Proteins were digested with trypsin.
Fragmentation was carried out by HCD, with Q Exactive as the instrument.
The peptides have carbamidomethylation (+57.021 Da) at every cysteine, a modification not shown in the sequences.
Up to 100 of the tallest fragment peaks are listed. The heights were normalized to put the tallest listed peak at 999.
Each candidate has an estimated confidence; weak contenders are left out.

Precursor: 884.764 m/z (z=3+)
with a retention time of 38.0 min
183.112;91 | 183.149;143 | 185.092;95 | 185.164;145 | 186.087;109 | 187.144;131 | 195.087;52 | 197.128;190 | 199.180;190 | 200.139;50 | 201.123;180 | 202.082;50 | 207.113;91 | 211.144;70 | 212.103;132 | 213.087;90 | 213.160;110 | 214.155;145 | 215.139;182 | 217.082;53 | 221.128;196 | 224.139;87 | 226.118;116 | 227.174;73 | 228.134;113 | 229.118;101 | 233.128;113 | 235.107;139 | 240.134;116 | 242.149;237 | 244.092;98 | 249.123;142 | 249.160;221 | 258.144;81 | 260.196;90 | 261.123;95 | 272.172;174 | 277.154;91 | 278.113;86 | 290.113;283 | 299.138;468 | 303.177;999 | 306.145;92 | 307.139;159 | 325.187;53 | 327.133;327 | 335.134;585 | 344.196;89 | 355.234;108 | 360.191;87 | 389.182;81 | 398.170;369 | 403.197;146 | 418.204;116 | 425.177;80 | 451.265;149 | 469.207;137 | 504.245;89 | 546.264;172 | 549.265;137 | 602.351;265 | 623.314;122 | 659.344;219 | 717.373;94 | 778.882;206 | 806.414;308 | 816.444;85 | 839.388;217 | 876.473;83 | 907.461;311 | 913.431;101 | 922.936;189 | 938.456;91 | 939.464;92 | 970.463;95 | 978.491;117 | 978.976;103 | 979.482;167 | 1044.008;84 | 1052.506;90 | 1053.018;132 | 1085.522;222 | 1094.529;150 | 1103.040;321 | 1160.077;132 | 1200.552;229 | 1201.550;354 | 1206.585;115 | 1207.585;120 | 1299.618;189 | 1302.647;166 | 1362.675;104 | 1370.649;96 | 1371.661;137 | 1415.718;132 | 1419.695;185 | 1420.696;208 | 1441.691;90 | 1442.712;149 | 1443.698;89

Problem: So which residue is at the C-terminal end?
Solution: Arginine (R)

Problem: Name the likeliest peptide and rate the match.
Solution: GNYLTFLTADHGGVNNATFLQDQR
Posterior probability: 99%

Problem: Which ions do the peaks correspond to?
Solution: y2 = 303.177, a3 = 307.139, b3 = 335.134, y3 = 418.204, int TADH = 425.177, int FLQD = 504.245, y4 = 546.264, b5 = 549.265, y5 = 659.344, y14^2 = 778.882, y6 = 806.414, y7 = 907.461, y17-H2O^2 = 913.431, y18-NH3^2 = 970.463, y8 = 978.491, y18^2 = 978.976, y18^2 13C = 979.482, y19-NH3^2 = 1044.008, y19^2 = 1052.506, y20-NH3^2 = 1094.529, y20^2 = 1103.040, y10 = 1206.585, y10 13C = 1207.585, y12 = 1362.675, y13 = 1419.695, y13 13C = 1420.696

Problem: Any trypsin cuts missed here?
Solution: No missed cleavages.

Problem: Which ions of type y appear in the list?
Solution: y2, y3, y4, y5, y6, y7, y8, y10, y12, y13, y14, y18, y19 and y20.